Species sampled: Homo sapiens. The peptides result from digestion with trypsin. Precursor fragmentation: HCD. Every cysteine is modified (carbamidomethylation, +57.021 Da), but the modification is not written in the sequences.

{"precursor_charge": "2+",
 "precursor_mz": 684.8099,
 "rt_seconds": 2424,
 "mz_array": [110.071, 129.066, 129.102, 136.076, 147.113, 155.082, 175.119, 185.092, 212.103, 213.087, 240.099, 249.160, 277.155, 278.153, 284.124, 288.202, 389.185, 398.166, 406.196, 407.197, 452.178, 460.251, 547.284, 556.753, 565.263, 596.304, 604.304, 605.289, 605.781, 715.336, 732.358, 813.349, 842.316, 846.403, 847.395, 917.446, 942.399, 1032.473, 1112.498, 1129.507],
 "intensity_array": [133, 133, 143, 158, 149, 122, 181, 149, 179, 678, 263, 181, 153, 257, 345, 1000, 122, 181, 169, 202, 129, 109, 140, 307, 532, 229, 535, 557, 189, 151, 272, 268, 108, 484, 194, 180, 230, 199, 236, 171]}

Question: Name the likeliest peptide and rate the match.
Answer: (-17.03)-QQPDANQGSGDLR
Match confidence: 0.99

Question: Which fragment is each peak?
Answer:
- y1, 175.119
- int. PD-CO, 185.092
- a2, 212.103
- int. PD, 213.087
- b2, 240.099
- int. PDA, 284.124
- y2, 288.202
- int. PDAN, 398.166
- b4, 452.178
- y4, 460.251
- y5, 547.284
- y11-NH3++, 556.753
- y11++, 565.263
- y6, 604.304
- y7-NH3, 715.336
- y7, 732.358
- y8, 846.403
- y9, 917.446
- y10, 1032.473
- y11-NH3, 1112.498
- y11, 1129.507

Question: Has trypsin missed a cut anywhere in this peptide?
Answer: Missed cleavages: none.

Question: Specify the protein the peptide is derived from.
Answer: S-adenosylmethionine decarboxylase proenzyme (AMD1, P17707), residues 21 to 33.

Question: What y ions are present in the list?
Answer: y1, y2, y4, y5, y6, y7, y8, y9, y10 and y11.